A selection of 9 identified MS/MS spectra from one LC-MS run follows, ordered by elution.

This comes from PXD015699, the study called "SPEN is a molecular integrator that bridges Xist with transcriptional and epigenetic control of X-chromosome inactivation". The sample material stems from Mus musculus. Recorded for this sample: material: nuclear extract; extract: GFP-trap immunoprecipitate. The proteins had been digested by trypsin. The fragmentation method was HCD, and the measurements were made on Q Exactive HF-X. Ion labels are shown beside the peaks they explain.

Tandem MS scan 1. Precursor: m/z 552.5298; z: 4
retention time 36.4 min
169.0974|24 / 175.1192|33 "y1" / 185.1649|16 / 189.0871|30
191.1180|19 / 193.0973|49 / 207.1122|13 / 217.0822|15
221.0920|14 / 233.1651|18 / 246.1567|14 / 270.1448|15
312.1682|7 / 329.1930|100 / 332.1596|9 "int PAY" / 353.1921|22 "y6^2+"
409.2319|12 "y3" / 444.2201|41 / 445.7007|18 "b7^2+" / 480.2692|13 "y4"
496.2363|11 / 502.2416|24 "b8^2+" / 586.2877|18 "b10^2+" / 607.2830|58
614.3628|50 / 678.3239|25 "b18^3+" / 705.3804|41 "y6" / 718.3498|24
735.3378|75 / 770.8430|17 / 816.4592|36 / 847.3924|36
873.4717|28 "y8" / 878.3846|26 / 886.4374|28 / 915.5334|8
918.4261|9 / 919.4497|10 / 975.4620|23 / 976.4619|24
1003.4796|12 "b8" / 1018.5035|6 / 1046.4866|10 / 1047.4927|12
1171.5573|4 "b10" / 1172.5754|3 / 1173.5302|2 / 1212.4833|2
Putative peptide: YRHSMTNLPAYPAPQAPHR
Match confidence: high, 90%
Modified residues: none; Bonds covered: 8 of 18
Further peaks fit a co-eluting peptide: IFRDGEEAGAYDGPR/3 at m/z 551.59, with y3 329.1930, y4 444.2201, y5 607.2830, b6 718.3498, y7 735.3378, b7 847.3924, b8 918.4261, b10 1046.4866

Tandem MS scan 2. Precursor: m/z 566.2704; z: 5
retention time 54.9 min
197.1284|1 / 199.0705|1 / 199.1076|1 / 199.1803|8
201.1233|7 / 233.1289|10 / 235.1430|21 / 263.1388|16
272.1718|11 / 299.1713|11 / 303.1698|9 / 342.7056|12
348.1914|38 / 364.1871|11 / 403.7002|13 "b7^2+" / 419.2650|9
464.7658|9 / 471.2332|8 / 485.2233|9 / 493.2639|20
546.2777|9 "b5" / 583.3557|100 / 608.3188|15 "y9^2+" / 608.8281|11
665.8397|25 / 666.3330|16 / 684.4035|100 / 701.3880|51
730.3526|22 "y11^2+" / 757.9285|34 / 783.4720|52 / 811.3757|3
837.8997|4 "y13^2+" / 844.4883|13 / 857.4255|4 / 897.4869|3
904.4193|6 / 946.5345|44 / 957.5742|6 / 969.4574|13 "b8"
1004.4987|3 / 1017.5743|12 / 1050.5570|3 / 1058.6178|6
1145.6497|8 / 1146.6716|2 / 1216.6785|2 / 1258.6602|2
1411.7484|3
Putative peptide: ASHHIYPYPSSQEDEEWLRPVMR
Match confidence: high, 90%
Modified residues: none; Bonds covered: 6 of 22
Further peaks fit a co-eluting peptide: LAYVTPTIPR/2 at m/z 565.83, with y2 272.1718, b3 348.1914, y5 583.3557, y6 684.4035, y7 783.4720, y8 946.5345, y9 1017.5743

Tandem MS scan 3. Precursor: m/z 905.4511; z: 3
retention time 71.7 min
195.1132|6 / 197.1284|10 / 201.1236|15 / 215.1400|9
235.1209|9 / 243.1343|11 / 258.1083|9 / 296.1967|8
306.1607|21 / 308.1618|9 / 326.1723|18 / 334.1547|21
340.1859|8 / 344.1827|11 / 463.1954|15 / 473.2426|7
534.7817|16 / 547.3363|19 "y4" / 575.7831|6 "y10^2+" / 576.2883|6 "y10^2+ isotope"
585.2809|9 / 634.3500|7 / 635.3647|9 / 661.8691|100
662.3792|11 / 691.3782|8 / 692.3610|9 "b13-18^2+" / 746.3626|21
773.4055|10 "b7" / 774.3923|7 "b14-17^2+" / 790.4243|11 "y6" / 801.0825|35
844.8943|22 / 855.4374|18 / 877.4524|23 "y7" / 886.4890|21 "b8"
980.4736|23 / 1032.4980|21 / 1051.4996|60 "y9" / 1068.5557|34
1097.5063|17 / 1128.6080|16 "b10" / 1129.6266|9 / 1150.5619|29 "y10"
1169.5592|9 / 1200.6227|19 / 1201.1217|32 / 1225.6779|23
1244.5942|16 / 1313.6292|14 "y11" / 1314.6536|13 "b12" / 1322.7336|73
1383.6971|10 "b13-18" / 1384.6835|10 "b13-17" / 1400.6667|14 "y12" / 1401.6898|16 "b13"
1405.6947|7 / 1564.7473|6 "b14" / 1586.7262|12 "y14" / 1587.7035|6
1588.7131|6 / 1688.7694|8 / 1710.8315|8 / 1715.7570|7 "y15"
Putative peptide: KVTSLDELLEGESYVCASNEPFRK
Match confidence: high, 90%
Modified residues: none; Bonds covered: 11 of 23

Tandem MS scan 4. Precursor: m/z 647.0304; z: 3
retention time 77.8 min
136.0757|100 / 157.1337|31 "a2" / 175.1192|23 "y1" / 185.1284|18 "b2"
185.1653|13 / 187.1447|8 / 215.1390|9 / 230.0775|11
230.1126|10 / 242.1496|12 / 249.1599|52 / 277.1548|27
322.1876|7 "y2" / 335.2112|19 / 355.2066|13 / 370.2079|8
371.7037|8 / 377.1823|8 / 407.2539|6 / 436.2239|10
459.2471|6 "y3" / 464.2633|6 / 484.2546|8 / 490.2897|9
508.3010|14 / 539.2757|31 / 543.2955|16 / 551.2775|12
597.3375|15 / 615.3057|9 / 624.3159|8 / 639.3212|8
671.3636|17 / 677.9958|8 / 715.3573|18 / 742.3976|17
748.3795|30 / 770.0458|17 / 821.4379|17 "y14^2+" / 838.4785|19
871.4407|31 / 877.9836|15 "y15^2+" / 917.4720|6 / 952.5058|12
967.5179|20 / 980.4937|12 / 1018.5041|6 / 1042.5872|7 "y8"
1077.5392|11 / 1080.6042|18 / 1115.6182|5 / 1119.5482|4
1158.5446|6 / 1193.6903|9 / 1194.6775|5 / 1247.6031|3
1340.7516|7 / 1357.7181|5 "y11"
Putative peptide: AILNGIDSINKVLEHFR
Match confidence: high, 90%
Modified residues: none; Bonds covered: 7 of 16
Further peaks fit a co-eluting peptide: RHLTYAEFTQFLLEIQLEHAK/4 at m/z 647.60, with y3 355.2066, b3 407.2539, y4 484.2546, b4 508.3010, y5 597.3375, b5 671.3636, b6 742.3976, y7 838.4785, b7 871.4407, y8 967.5179, y9 1080.6042, y10 1193.6903, y11 1340.7516

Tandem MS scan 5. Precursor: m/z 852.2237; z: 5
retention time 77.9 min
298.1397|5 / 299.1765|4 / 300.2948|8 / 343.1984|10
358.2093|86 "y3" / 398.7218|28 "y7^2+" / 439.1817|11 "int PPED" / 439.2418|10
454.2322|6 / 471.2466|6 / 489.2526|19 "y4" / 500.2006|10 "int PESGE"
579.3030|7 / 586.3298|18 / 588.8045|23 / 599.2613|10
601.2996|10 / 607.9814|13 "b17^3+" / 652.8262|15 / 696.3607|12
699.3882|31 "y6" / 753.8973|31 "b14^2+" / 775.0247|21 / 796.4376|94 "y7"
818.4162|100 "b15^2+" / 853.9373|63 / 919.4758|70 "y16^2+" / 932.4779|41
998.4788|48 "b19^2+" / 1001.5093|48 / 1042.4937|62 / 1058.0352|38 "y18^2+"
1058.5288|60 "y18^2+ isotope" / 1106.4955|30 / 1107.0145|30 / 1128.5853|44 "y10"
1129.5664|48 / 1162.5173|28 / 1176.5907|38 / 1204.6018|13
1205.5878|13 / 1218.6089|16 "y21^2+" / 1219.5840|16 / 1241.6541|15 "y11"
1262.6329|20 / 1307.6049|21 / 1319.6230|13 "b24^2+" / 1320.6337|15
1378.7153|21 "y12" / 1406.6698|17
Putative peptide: TVKPPEDQLKPESGEVSSSFNYSMLQHLGQFPPLMPNK
Match confidence: high, 90%
Modified residues: none; Bonds covered: 14 of 37

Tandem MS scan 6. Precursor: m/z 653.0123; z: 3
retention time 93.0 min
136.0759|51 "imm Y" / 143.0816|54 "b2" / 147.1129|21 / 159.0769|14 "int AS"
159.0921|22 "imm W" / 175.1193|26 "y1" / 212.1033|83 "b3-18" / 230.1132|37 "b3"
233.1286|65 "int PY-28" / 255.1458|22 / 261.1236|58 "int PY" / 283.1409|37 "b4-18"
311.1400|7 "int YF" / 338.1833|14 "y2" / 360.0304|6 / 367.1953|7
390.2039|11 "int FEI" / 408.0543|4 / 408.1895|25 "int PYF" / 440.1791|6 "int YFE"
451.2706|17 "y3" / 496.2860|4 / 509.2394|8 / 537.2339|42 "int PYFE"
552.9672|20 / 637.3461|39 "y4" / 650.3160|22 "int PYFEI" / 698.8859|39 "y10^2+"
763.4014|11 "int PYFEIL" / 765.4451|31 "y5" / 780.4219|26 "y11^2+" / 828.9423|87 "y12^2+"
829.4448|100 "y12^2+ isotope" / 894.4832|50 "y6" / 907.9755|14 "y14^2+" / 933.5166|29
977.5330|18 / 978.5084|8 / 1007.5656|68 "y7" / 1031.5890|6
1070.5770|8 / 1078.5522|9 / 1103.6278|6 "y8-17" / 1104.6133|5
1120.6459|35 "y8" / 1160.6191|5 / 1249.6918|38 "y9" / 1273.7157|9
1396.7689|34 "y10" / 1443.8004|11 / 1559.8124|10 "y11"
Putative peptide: AASAPYFEILEKWIYR
Match confidence: very high, 99%
Modified residues: none; Bonds covered: 14 of 15

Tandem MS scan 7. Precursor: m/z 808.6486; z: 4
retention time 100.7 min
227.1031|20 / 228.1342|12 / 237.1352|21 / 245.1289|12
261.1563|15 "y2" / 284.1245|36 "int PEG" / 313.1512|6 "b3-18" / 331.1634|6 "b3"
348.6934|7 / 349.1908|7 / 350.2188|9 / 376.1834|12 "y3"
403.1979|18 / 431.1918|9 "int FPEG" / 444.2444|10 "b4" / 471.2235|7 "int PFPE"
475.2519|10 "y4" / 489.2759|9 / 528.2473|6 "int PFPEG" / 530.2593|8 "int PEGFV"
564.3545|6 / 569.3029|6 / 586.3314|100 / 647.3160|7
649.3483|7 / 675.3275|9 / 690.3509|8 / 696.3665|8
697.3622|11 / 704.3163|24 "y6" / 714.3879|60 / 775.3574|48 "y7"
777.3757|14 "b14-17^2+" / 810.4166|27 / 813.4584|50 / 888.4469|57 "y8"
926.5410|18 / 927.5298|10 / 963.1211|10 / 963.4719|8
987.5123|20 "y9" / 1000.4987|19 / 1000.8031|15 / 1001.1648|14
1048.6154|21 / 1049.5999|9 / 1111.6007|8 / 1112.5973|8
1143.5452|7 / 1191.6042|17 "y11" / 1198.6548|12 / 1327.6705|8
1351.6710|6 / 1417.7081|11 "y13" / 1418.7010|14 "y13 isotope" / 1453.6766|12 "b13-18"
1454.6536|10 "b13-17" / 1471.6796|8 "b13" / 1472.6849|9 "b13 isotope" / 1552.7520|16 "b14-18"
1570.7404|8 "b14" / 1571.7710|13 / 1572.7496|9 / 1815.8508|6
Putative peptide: TTQLIEMLHADMSVPFPEGFVIANDVDNK
Match confidence: high, 90%
Modified residues: none; Bonds covered: 13 of 28

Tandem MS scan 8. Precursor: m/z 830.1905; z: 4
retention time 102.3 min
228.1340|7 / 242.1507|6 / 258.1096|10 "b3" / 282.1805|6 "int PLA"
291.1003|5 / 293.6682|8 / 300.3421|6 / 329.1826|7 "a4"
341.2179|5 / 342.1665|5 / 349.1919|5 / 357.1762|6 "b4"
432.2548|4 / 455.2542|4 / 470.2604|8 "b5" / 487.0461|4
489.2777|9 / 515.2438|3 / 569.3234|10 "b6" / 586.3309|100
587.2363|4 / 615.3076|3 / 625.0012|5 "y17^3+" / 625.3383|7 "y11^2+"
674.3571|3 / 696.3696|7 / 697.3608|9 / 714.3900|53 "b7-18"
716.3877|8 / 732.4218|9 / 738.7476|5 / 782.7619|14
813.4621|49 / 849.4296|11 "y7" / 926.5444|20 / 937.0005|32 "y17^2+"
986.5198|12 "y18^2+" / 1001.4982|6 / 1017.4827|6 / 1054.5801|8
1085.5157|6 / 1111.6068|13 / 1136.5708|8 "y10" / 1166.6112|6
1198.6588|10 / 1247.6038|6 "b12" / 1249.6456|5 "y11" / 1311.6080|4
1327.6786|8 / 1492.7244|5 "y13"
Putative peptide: AADVLVYLADDTVVPLAVENLSSISAHELHR
Match confidence: high, 90%
Modified residues: none; Bonds covered: 11 of 30

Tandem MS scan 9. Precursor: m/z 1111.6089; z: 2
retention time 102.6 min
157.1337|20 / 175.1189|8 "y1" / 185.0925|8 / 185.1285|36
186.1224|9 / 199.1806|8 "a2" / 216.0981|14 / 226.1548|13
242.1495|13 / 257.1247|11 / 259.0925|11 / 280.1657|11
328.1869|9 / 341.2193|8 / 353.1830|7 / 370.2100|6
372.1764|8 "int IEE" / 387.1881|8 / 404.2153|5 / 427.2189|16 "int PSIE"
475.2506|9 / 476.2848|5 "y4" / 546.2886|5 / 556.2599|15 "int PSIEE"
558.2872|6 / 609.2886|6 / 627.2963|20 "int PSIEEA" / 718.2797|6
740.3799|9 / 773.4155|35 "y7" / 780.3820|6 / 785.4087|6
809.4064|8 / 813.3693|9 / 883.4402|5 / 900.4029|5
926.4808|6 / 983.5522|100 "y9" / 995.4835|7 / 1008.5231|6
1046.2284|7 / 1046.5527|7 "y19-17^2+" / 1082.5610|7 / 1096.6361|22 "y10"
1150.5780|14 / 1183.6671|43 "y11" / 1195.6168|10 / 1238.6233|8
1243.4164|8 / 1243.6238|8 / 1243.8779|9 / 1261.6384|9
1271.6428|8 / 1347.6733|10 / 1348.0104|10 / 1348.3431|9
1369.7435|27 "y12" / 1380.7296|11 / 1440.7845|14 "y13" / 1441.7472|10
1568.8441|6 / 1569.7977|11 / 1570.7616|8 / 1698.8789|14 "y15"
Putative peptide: LLPSIEEAWSLPIPAELTSR
Match confidence: very high, 99%
Modified residues: none; Bonds covered: 9 of 19